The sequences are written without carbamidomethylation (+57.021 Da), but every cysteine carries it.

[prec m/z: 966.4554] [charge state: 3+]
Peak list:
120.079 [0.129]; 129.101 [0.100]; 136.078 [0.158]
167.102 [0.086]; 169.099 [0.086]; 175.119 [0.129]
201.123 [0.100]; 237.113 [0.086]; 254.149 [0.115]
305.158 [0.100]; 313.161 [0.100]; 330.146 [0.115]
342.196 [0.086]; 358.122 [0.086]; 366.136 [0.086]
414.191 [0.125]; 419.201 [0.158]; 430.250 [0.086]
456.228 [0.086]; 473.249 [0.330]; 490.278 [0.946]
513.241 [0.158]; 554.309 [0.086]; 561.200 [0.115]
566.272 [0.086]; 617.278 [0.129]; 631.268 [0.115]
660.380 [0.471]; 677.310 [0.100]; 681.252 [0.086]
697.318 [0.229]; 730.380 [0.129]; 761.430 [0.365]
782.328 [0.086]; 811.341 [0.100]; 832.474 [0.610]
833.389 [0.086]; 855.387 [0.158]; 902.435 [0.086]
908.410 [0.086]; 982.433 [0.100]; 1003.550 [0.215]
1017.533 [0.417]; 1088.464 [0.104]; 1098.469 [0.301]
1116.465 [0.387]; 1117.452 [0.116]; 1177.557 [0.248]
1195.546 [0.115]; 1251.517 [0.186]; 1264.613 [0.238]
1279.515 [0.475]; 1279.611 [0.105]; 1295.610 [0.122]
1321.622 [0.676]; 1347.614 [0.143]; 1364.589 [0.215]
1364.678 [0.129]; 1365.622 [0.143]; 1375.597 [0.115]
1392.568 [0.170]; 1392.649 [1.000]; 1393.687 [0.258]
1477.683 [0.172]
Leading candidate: RFDFMGTCTYLLAGSCGQATGLPAFR (confidence 0.99)
Modified residues: only the fixed ones | Elemental formula: C127H193N35O37S3 | Precursor mass error: -0.5 ppm | Share of listed intensity explained: 63% | Bond coverage: 16 of 25 | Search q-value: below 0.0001 | Neutral mass: 2896.344 Da | Order not shown by the fragments: R1-D3, G6-T7, C8-T9, G17-Q18, G21-L22, P23-F25
Ions assigned:
ion	m/z
y1	175.119
y4	490.278
y6	660.380
y7	761.430
y8	832.474
y10	1017.533
y11	1177.557
y12	1264.613
y13	1321.622
y14	1392.649
b3	419.201
b4	566.272
b5	697.318
b7	855.387
b9	1116.465
b10	1279.515
y2-NH3	305.158
y4-NH3	473.249
b9-H2O	1098.469
b10-H2O++	631.268
b11-NH3	1375.597
b22-H2O++	1195.546
a9	1088.464
F immonium	120.079
Y immonium	136.078

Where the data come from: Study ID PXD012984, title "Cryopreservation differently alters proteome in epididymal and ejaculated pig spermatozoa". The sample derives from Sus scrofa domesticus. Sample details: material: spermatozoa. Proteolysis was carried out with trypsin. The mass spectrometer was TripleTOF 5600.